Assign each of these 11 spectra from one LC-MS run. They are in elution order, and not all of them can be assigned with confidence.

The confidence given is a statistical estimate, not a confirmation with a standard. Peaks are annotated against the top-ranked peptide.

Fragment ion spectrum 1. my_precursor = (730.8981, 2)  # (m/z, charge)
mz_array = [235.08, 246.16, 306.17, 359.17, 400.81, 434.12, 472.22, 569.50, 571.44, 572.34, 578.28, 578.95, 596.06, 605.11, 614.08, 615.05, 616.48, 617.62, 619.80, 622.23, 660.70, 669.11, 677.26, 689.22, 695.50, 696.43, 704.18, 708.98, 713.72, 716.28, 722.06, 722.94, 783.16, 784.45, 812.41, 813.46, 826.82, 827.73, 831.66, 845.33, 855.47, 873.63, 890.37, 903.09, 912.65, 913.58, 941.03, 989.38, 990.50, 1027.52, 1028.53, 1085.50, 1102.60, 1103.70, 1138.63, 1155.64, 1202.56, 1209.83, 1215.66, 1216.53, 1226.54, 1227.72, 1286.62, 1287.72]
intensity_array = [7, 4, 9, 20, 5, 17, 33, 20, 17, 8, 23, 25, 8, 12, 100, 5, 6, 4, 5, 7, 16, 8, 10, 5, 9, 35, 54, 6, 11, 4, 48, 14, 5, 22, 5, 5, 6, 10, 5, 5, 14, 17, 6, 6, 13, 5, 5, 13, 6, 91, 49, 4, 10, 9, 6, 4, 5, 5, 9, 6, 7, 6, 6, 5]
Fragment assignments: 235.08 -> b2; 246.16 -> y2; 306.17 -> b3; 359.17 -> y3; 434.12 -> b4; 472.22 -> y4; 571.44 -> y5; 572.34 -> y5 M+1; 578.28 -> y11++ or a6; 614.08 -> y12++; 677.26 -> b7; 695.50 -> y13++; 722.06 -> precursor-H2O++; 784.45 -> y7; 855.47 -> y8; 890.37 -> b9; 912.65 -> y9; 913.58 -> y9 M+1; 989.38 -> b10; 990.50 -> b10 M+1; 1027.52 -> y10; 1028.53 -> y10 M+1; 1085.50 -> b11-NH3; 1102.60 -> b11; 1138.63 -> y11-NH3; 1155.64 -> y11; 1215.66 -> b12; 1216.53 -> b12 M+1; 1226.54 -> y12; 1227.72 -> y12 M+1; 1286.62 -> b13; 1287.72 -> b13 M+1
Ranked matches: {"AYAQN(+0.98)GANVVLLAR": "98%"}
Elemental formula: C64H105N19O20 | Explained intensity: 63% | Order not fixed by the main ion series: N8-V9

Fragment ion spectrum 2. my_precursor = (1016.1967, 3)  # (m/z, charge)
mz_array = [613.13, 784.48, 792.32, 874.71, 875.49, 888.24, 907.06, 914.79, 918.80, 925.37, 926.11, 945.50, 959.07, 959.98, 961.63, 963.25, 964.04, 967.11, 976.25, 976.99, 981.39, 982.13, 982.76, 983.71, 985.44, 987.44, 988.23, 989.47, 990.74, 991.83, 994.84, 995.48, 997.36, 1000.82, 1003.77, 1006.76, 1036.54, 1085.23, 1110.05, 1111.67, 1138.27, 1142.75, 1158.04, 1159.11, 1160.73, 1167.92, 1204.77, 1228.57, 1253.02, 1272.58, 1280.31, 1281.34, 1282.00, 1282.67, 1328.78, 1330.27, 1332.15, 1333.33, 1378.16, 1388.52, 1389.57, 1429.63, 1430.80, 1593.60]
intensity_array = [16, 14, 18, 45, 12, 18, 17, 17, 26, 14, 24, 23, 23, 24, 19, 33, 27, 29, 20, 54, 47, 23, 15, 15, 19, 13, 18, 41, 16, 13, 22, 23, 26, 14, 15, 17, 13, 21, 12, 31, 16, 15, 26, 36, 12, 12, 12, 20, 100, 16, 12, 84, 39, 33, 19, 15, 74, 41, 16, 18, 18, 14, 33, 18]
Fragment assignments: 792.32 -> b15++; 874.71 -> y15++; 888.24 -> b17-H2O++ or y24+++; 925.37 -> y16++; 926.11 -> y25+++; 945.50 -> b18++; 959.07 -> y26+++; 981.39 -> b19++; 990.74 -> y17++; 1111.67 -> y19++; 1253.02 -> y22++; 1280.31 -> b24++; 1281.34 -> y23++; 1332.15 -> y24++; 1388.52 -> y25++
Ranked matches: {"AVVLTGPGQLEMTERPIPAC(+57.02)GDHEVLVR picked at isotope +2": "85%", "another sequence or form": "15%"}
Elemental formula: C131H218N38O41S2 | Explained intensity: 34% | Order not fixed by the main ion series: A1-V2, P7-Q9, L10-E11, E14-R15, P16-P18, C20-E24, V25-R28

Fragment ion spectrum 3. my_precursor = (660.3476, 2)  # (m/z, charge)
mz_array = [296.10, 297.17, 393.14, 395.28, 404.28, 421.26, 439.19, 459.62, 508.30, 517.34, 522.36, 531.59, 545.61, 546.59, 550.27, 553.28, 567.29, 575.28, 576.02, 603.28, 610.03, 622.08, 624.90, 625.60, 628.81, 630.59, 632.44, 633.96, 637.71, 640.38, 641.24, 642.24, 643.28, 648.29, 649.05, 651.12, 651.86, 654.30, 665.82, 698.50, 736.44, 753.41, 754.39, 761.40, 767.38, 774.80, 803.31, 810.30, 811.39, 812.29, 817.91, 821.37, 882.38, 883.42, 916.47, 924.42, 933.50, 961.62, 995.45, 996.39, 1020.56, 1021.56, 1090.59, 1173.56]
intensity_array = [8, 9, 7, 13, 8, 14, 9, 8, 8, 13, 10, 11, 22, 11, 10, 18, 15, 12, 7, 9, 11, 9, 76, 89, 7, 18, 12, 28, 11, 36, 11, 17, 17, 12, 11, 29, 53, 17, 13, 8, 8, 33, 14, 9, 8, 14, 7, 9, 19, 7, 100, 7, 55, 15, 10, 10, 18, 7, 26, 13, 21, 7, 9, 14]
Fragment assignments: 404.28 -> y4; 517.34 -> y5; 575.28 -> y11++; 630.59 -> y6; 761.40 -> y7; 803.31 -> b8; 916.47 -> b9; 933.50 -> y9; 1020.56 -> y10; 1021.56 -> y10 M+1; 1173.56 -> b12
Ranked matches: {"GLESN(+0.98)GMILSAVK": "85%", "another sequence or form": "15%"}
Elemental formula: C56H98N14O20S | Explained intensity: 12% | Order not fixed by the main ion series: G1-L2, N5-G6, S10-V12

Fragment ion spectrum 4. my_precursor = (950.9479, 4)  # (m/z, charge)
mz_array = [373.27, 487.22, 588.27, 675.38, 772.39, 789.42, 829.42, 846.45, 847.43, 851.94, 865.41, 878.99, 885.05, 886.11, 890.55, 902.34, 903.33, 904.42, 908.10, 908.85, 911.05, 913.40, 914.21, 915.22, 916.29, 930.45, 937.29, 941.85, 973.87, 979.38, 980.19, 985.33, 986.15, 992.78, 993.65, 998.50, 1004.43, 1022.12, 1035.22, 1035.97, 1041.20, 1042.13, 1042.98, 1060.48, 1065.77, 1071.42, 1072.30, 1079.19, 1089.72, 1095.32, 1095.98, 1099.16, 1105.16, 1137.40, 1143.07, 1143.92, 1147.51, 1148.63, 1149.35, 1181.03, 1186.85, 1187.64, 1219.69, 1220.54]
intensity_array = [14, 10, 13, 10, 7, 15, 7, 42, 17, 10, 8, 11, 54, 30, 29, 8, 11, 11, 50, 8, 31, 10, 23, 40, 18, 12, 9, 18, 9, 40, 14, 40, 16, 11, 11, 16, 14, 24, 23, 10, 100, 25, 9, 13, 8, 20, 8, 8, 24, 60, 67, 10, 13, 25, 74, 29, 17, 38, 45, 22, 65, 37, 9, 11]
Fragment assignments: 373.27 -> y3; 487.22 -> y4; 588.27 -> y5; 675.38 -> y6; 772.39 -> y7-NH3; 789.42 -> y7; 829.42 -> y8-NH3; 846.45 -> y8; 847.43 -> y8 M+1; 851.94 -> b24+++; 885.05 -> b25+++; 930.45 -> y9-NH3; 937.29 -> b9; 985.33 -> b28+++; 1004.43 -> b29+++; 1022.12 -> y29+++; 1041.20 -> y30+++; 1060.48 -> y10; 1071.42 -> b31+++; 1095.32 -> y31+++; 1105.16 -> b32+++; 1143.07 -> b33+++; 1147.51 -> y11; 1148.63 -> y32+++; 1186.85 -> y33+++; 1220.54 -> b23++
Ranked matches: {"AAVNC(+57.02)YGSNDVQEGVAIMHHEGVNVSITGNSTNPTR picked at isotope +2": "95%"}
Elemental formula: C156H248N50O57S2 | Explained intensity: 48% | Protein match: GGGtGRT protein (B2M23_11425, A0AAC9W3C5) | Order not fixed by the main ion series: A1-V3, S8-N9, D10-V23, I27-T28, P34-R36

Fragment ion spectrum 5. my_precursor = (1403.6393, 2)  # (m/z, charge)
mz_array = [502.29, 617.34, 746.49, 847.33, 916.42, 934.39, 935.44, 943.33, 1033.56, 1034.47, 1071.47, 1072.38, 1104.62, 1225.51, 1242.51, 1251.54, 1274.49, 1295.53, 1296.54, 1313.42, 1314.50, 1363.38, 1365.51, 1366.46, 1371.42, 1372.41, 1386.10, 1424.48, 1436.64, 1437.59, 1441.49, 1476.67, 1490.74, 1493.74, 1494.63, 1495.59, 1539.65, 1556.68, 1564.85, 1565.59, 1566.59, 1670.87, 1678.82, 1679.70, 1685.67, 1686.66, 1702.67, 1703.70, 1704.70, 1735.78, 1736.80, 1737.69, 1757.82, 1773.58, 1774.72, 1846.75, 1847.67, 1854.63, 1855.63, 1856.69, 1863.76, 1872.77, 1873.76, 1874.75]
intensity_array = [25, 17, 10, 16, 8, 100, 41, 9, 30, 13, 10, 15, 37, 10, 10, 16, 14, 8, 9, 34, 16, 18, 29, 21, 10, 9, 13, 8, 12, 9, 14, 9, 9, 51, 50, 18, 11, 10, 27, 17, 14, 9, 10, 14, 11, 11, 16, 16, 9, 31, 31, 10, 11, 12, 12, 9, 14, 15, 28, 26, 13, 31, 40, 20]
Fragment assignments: 502.29 -> y6; 617.34 -> y7; 746.49 -> y8; 847.33 -> y9; 916.42 -> y10-H2O; 934.39 -> y10; 935.44 -> y10 M+1; 943.33 -> b7; 1033.56 -> y11; 1034.47 -> y11 M+1; 1071.47 -> b8; 1104.62 -> y12; 1225.51 -> b10-NH3; 1242.51 -> b10; 1251.54 -> y13; 1295.53 -> b11-H2O; 1296.54 -> b11-NH3; 1313.42 -> b11; 1314.50 -> b11 M+1; 1365.51 -> y14; 1366.46 -> y14 M+1; 1424.48 -> b13-NH3; 1436.64 -> y15; 1437.59 -> y15 M+1; 1441.49 -> b13; 1476.67 -> y16-NH3; 1493.74 -> y16; 1494.63 -> y16 M+1; 1564.85 -> y17; 1678.82 -> y18; 1685.67 -> b15-NH3; 1686.66 -> b15-NH3 M+1; 1702.67 -> b15; 1703.70 -> b15 M+1; 1735.78 -> y19; 1736.80 -> y19 M+1; 1773.58 -> b16; 1774.72 -> b16 M+1; 1846.75 -> y20-NH3; 1854.63 -> b17-H2O; 1855.63 -> b17-NH3; 1856.69 -> b17-NH3 M+1; 1863.76 -> y20; 1872.77 -> b17; 1873.76 -> b17 M+1
Ranked matches: {"VC(+57.02)YLDEYQGNAGANFAVSTEN(+0.98)GGLGAK": "95%"}
Elemental formula: C120H180N32O44S | Explained intensity: 80% | Order not fixed by the main ion series: V1-Y7, G22-K27

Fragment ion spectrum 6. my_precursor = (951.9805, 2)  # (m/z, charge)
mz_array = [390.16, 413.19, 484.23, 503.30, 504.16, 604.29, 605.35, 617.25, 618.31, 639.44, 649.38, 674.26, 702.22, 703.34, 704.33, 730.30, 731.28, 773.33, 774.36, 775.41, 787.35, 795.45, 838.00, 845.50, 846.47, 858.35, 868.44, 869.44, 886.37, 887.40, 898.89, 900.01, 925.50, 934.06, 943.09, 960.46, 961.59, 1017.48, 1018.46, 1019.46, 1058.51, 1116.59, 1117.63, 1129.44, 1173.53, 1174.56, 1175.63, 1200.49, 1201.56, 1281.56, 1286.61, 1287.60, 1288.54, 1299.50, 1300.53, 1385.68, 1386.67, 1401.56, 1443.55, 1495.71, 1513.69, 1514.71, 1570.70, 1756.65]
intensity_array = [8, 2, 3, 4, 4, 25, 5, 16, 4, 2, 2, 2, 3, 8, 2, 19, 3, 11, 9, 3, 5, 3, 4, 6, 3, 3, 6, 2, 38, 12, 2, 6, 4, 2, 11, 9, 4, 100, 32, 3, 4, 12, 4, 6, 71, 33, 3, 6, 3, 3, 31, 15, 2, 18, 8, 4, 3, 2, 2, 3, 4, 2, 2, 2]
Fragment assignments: 390.16 -> y4; 503.30 -> y5; 604.29 -> y6; 605.35 -> y6 M+1; 617.25 -> b5; 618.31 -> b5 M+1; 702.22 -> a6; 703.34 -> y7; 704.33 -> y7 M+1; 730.30 -> b6; 731.28 -> b6 M+1; 773.33 -> y16++; 774.36 -> y8; 775.41 -> y8 M+1; 787.35 -> b7; 838.00 -> y17++; 845.50 -> y9; 846.47 -> y9 M+1; 858.35 -> a8; 868.44 -> b8-H2O; 886.37 -> b8; 887.40 -> b8 M+1; 925.50 -> b9-H2O; 943.09 -> precursor-H2O++; 960.46 -> y10; 961.59 -> y10 M+1; 1017.48 -> y11; 1018.46 -> y11 M+1; 1058.51 -> b10; 1116.59 -> y12; 1117.63 -> y12 M+1; 1129.44 -> b11; 1173.53 -> y13; 1174.56 -> y13 M+1; 1200.49 -> b12; 1201.56 -> b12 M+1; 1281.56 -> b13-H2O; 1286.61 -> y14; 1287.60 -> y14 M+1; 1299.50 -> b13; 1300.53 -> b13 M+1; 1385.68 -> y15; 1386.67 -> y15 M+1; 1495.71 -> b15-H2O; 1513.69 -> b15; 1514.71 -> b15 M+1; 1570.70 -> b16; 1756.65 -> b18
Ranked matches: {"IN(+0.98)EC(+57.02)VIGVGDAAVTLGGEK": "95%"}
Elemental formula: C80H135N21O30S | Explained intensity: 93% | Protein match: Acetyl-CoA decarbonylase/synthase complex subunit delta (acsD, A0AAC9QTQ6) | Order not fixed by the main ion series: I1-N2, G17-E18

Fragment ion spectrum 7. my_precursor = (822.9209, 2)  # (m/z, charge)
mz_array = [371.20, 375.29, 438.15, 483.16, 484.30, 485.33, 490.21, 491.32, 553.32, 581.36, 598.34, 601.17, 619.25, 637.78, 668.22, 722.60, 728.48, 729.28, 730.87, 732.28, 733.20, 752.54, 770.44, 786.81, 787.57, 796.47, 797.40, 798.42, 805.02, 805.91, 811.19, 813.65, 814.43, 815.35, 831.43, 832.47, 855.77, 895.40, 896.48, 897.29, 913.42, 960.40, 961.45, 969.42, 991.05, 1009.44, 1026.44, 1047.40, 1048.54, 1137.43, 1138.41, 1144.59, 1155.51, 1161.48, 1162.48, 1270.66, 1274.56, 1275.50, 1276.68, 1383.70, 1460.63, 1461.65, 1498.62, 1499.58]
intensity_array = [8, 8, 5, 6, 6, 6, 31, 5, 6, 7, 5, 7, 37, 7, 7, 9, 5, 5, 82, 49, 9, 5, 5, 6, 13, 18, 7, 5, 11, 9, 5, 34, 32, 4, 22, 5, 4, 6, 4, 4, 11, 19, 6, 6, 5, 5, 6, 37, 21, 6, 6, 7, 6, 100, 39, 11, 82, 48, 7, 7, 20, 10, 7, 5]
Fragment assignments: 371.20 -> b4; 375.29 -> y3; 484.30 -> b5; 490.21 -> y4; 491.32 -> y4 M+1; 598.34 -> b6; 601.17 -> y5-H2O; 619.25 -> y5; 637.78 -> y11++; 668.22 -> b7-NH3; 730.87 -> y13++; 732.28 -> y6; 733.20 -> y6 M+1; 787.57 -> y14++; 796.47 -> b8-H2O; 813.65 -> precursor-H2O++; 831.43 -> y7; 832.47 -> y7 M+1; 895.40 -> b9-H2O; 913.42 -> b9; 960.40 -> y8; 961.45 -> y8 M+1; 1009.44 -> b10-NH3; 1026.44 -> b10; 1047.40 -> y9; 1048.54 -> y9 M+1; 1144.59 -> y10-NH3; 1155.51 -> b11; 1161.48 -> y10; 1162.48 -> y10 M+1; 1270.66 -> b12; 1274.56 -> y11; 1275.50 -> y11 M+1; 1383.70 -> b13; 1460.63 -> y13; 1461.65 -> y13 M+1; 1498.62 -> b14; 1499.58 -> b14 M+1
Ranked matches: {"ALN(+0.98)ALNSEVLEDLDK": "95%"}
Elemental formula: C70H117N17O28 | Explained intensity: 82% | Order not fixed by the main ion series: N3-A4

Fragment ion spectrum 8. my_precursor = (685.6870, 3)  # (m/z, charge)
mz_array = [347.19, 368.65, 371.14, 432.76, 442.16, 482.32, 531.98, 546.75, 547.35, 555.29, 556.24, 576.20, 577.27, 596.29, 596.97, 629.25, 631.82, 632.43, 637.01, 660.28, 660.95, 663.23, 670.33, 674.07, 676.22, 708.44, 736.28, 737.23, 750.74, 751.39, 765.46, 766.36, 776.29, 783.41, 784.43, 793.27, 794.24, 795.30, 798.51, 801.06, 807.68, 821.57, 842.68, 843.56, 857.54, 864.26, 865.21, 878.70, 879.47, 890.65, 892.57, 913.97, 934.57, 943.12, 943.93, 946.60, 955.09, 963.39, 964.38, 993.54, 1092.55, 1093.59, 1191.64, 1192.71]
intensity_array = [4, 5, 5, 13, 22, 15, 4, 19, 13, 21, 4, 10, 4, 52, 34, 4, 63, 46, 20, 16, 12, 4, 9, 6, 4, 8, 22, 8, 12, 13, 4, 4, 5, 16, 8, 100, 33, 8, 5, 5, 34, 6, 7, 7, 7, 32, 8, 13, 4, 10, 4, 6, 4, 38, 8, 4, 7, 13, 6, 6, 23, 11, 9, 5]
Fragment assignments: 347.19 -> y3; 368.65 -> y6++; 371.14 -> b4; 432.76 -> y8++; 442.16 -> b5; 482.32 -> y9++; 546.75 -> b11++; 555.29 -> b6; 556.24 -> b6 M+1; 576.20 -> y5; 577.27 -> y5 M+1; 596.29 -> b12++; 631.82 -> b13++; 637.01 -> y12++; 660.28 -> b14++; 670.33 -> b7; 736.28 -> y6; 737.23 -> y6 M+1; 750.74 -> y14++; 765.46 -> b8-H2O; 776.29 -> y7-NH3; 783.41 -> b8; 784.43 -> b8 M+1; 793.27 -> y7; 794.24 -> y7 M+1; 807.68 -> y15++; 864.26 -> y8; 865.21 -> y8 M+1; 878.70 -> y17++; 890.65 -> b18++; 943.12 -> y18++; 955.09 -> b19++; 963.39 -> y9; 964.38 -> y9 M+1; 993.54 -> b10; 1092.55 -> b11; 1093.59 -> b11 M+1; 1191.64 -> b12; 1192.71 -> b12 M+1
Ranked matches: {"AVEAAIDLPLVVAGC(+57.02)NN(+0.98)AEK": "50%", "AVEAAIDLPLVVAGC(+57.02)N(+0.98)NAEK": "50%"}
Positional isomers that this scan does not fully resolve.
Protein match: Acetyl-CoA decarbonylase/synthase complex subunit delta (acsD, A0AAC9QTQ6)

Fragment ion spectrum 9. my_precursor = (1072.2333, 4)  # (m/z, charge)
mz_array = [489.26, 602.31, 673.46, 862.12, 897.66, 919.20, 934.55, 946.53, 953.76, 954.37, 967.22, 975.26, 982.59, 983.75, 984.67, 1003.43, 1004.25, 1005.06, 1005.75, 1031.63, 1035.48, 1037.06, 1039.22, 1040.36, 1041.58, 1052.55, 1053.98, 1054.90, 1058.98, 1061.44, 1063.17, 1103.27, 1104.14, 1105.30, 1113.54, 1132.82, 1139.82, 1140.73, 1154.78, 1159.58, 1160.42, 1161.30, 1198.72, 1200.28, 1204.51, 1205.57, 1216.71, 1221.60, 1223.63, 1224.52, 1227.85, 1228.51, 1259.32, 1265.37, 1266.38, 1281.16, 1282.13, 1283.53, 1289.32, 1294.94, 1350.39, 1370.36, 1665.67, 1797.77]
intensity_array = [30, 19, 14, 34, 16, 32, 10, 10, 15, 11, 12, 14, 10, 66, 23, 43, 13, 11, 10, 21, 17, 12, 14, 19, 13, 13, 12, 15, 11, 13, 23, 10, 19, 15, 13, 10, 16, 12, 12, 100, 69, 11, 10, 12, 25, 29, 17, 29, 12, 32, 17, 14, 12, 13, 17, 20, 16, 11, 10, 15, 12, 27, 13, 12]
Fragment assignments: 489.26 -> y4; 602.31 -> y5; 673.46 -> y6; 862.12 -> y15++; 919.20 -> y16++; 934.55 -> y8; 983.75 -> y17++; 1003.43 -> b19++; 1039.22 -> b20++; 1061.44 -> b11; 1103.27 -> b21++; 1104.14 -> y19++; 1139.82 -> y20++; 1159.58 -> b22++; 1204.51 -> b12-NH3; 1221.60 -> b12; 1224.52 -> b23++; 1281.16 -> b24++
Ranked matches: {"NALSEDASSDAC(+57.02)DEAQELVAQLENPDTQTDMNFAISQVR picked at isotope +3": "75%", "NALSEDASSDAC(+57.02)DEAQELVAQLEN(+0.98)PDTQTDMNFAISQVR picked at isotope +2": "5%", "another sequence or form": "20%"}
The extra dalton could be deamidation or an isotope peak.

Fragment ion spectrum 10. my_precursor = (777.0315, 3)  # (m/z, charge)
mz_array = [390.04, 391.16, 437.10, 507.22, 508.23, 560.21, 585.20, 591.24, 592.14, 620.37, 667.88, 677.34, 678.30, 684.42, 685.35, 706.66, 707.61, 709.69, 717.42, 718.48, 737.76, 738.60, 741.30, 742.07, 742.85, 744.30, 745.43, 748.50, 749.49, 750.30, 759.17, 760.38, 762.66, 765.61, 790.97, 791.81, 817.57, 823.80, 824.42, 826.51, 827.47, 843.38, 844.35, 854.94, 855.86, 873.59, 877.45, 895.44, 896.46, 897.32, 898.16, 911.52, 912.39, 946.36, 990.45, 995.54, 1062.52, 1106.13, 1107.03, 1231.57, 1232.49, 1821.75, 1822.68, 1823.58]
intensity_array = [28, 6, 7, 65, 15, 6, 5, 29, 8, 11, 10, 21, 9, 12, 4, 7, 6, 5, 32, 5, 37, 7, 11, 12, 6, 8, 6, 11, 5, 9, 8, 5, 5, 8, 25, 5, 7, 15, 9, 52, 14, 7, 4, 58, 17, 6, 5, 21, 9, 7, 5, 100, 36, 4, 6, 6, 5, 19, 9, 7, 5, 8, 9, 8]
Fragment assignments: 507.22 -> y4; 508.23 -> y4 M+1; 591.24 -> b5; 592.14 -> b5 M+1; 620.37 -> y5; 667.88 -> b11++; 677.34 -> y6; 678.30 -> y6 M+1; 717.42 -> b12++; 748.50 -> y7; 749.49 -> y7 M+1; 790.97 -> b13++; 826.51 -> b14++; 854.94 -> b15++; 877.45 -> y8-H2O; 895.44 -> y8; 896.46 -> y8 M+1; 911.52 -> b16++; 946.36 -> b8; 1106.13 -> b19++; 1821.75 -> b16; 1822.68 -> b16 M+1
Ranked matches: {"IYNAEPEEMQEVFAGIPYEV picked at isotope +1": "90%"}
Elemental formula: C106H154N22O35S | Explained intensity: 57% | Protein match: Uncharacterized protein (B2M23_12825, A0A0U3FE28) | Order not fixed by the main ion series: I1-E5, P6-E8, M9-E11, P17-E19

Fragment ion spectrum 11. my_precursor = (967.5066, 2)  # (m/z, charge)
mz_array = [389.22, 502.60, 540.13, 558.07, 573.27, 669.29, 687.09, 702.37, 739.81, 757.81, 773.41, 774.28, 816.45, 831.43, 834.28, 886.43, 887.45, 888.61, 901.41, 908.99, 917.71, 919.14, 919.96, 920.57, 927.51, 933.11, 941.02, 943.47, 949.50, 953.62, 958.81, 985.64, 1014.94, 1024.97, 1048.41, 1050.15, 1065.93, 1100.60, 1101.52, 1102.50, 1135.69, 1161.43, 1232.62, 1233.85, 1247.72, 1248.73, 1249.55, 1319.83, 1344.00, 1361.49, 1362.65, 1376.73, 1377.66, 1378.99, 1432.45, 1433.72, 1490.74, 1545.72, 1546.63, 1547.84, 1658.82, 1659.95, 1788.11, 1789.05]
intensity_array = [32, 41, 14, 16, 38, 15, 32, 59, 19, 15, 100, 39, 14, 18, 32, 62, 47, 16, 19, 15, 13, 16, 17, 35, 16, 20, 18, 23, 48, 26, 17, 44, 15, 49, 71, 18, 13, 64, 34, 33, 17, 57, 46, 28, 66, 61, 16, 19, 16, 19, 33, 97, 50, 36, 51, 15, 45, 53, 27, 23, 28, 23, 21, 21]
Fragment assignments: 389.22 -> y3; 540.13 -> b5-H2O; 558.07 -> b5; 573.27 -> y5; 669.29 -> b6-H2O; 687.09 -> b6; 702.37 -> y6; 773.41 -> y7; 774.28 -> y7 M+1; 816.45 -> b7-H2O; 834.28 -> b7; 886.43 -> y8; 949.50 -> b8; 958.81 -> precursor-H2O++; 985.64 -> y9; 1048.41 -> b9; 1100.60 -> y10; 1101.52 -> y10 M+1; 1161.43 -> b10; 1232.62 -> b11; 1247.72 -> y11; 1248.73 -> y11 M+1; 1361.49 -> b12; 1376.73 -> y12; 1377.66 -> y12 M+1; 1432.45 -> b13; 1545.72 -> b14; 1546.63 -> b14 M+1; 1658.82 -> b15; 1659.95 -> b15 M+1; 1788.11 -> b16; 1789.05 -> b16 M+1
Ranked matches: {"SN(+0.98)ELLEFDVIAEALIEK": "85%", "another sequence or form": "15%"}
Elemental formula: C87H140N18O31 | Explained intensity: 64% | Order not fixed by the main ion series: S1-L5

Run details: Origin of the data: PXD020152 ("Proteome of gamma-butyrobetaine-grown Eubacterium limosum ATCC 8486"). Organism(s): Eubacterium limosum. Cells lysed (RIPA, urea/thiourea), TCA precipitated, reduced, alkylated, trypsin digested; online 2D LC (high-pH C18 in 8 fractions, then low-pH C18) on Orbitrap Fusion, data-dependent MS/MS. Peptides were produced with trypsin as the protease. Acquisition was done on Orbitrap Fusion. Fragments were measured at unit resolution, so match them within 0.5 m/z.